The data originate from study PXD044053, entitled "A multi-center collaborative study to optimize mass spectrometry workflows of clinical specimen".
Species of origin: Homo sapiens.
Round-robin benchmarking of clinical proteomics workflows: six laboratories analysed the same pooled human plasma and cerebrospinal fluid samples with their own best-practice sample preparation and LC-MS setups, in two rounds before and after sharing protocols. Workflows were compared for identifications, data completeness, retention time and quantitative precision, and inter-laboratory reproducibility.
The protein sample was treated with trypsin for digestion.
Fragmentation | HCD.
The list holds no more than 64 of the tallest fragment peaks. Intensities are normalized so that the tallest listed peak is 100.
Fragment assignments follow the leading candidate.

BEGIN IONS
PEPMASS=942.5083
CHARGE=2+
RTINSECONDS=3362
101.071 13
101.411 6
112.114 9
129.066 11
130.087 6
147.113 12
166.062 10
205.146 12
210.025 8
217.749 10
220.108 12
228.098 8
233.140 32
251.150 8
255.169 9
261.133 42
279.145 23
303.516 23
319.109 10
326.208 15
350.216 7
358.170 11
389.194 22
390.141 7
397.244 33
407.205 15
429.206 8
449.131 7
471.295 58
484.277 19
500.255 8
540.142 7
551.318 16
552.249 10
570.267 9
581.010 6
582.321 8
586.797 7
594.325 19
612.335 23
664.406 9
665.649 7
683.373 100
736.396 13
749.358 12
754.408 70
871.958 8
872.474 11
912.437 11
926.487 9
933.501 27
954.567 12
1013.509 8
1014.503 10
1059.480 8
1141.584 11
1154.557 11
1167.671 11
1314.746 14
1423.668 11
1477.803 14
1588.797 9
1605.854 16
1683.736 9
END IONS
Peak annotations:
147.113,y1
471.295,y5
954.567,y9
1167.671,y11
1314.746,y12
1477.803,y13
1605.854,y14
871.958,y15 2+
279.145,b2
407.205,b3
570.267,b4
1059.480,b8
586.797,b9 2+
130.087,y1-NH3
582.321,y6-NH3
261.133,b2-H2O
389.194,b3-H2O
552.249,b4-H2O
912.437,b7-H2O
1154.557,b9-H2O
251.150,a2
933.501,prec-H2O 2+
484.277,int ELIQ
101.071,Q immonium
First choice: (ac)-VHQYFNVELIQPGAVK [moderate, 80%]; or something else [very low, 20%]
Observed mass: 1883.002 Da